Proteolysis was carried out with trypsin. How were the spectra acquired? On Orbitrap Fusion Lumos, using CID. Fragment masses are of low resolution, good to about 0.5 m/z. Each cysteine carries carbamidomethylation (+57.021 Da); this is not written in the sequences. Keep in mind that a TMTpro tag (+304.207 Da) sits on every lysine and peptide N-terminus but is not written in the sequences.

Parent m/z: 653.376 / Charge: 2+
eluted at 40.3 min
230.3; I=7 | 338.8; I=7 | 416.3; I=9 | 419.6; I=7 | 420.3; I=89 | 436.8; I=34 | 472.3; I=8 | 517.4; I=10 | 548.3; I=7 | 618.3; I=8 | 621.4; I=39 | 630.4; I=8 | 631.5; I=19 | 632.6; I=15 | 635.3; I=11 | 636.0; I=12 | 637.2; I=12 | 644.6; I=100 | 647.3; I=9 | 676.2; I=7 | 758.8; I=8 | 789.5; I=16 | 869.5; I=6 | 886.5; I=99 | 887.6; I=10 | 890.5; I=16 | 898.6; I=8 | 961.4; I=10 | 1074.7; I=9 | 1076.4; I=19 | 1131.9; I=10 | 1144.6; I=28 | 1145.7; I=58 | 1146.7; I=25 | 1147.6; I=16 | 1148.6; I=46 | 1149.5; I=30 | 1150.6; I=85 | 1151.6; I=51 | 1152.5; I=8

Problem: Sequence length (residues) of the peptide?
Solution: The peptide has 9 residues.

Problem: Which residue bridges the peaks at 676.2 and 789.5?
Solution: The residue mass of leucine or isoleucine (L/I) is 113.1, which matches the gap of 113.3.

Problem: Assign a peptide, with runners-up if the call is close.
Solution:
1) DQQITALGR (near certain)

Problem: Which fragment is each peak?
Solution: y4 416.3; b1 420.3; y5 517.4; b2 548.3; y6 630.4; precursor-H2O++ 644.6; b3 676.2; b4 789.5; y8-NH3 869.5; y8 886.5; y8 M+1 887.6; b5 890.5; b6 961.4; b7 1074.7